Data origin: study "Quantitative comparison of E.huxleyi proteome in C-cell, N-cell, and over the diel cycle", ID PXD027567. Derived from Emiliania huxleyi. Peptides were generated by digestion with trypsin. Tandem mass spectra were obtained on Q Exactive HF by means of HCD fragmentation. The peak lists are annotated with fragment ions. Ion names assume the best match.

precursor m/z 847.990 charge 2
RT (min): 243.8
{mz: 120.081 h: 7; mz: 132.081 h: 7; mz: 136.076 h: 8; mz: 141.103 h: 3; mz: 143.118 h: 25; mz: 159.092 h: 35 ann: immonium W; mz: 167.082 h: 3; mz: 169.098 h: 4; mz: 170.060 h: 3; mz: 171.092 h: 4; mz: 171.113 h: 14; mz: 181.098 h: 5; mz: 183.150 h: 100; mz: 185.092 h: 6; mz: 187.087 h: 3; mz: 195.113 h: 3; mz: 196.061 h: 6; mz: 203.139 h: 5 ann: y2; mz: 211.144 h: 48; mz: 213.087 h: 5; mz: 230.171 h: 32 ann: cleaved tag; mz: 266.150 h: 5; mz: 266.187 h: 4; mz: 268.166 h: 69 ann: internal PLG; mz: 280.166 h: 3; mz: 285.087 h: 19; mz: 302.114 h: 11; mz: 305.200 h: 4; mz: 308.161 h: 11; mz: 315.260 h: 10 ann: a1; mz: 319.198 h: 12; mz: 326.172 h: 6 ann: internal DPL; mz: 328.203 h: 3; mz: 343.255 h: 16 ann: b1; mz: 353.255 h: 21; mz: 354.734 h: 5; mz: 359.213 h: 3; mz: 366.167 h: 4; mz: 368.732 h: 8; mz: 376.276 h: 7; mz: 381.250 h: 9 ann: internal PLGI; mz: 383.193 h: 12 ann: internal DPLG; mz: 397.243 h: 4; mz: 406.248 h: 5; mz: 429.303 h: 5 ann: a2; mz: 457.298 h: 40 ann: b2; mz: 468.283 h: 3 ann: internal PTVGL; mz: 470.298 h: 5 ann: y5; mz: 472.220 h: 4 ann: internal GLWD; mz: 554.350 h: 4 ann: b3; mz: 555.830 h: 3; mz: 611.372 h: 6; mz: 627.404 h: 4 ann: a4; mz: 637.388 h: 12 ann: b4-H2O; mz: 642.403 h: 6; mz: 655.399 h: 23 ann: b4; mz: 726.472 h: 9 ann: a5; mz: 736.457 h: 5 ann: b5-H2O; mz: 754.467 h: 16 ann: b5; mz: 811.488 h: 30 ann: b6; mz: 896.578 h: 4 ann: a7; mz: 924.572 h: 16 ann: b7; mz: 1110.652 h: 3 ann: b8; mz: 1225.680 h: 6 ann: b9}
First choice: [+229.1629]-LNPTVGLWDPLGIA
Confidence in the match: 0.99
Intensity explained: 49%
Cleavages seen: 10 of 13
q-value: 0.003
Source protein: Light harvesting protein (Lhcf21_1, R1CGG7)
Organism: Emiliania huxleyi
Measured neutral mass: 1693.965 Da
Residues whose order the peaks leave open: P10-G12, I13-A14